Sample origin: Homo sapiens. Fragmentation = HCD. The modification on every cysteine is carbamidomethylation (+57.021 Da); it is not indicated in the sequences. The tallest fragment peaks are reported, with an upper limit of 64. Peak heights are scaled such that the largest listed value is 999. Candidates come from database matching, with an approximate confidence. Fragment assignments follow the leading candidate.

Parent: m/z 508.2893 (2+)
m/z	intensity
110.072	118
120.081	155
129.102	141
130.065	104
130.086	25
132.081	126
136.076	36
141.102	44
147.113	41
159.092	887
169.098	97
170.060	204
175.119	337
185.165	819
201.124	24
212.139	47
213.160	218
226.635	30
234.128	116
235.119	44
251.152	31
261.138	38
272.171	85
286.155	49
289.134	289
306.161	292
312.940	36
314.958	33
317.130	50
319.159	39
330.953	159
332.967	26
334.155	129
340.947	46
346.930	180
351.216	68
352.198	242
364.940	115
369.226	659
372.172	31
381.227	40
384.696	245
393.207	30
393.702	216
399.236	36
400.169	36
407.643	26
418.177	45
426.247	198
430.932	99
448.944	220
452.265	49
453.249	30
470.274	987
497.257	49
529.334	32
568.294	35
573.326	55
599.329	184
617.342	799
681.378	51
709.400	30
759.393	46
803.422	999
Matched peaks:
175.119  y1 +R
272.171  y2 +P
369.226  y3 +P
470.274  y4 +T
617.342  y5 +F
803.422  y6 +W
213.160  b2 +LV
399.236  b3 +W
351.216  y3-H2O
352.198  y3-NH3
452.265  y4-H2O
453.249  y4-NH3
226.635  y4-H2O^2
599.329  y5-H2O
393.207  y6-H2O^2
393.702  y6-NH3^2
381.227  b3-H2O
185.165  a2
286.155  internal VW
306.161  internal WF-CO
334.155  internal WF
120.081  F immonium
159.092  W immonium
Interpretation: LVWFTPPR
Reliability: 99%
Runners-up: none close
Modified residues: none
Theoretical neutral mass: 1014.5651 Da
Backbone bonds with an ion: 6 of 7
From protein: DNA polymerase subunit gamma-2 (POLG2, Q9UHN1)
Residues: 239-246
Protein's organism: Homo sapiens
Observed mass: 1014.564 Da
Order not shown by the fragments: L1-V2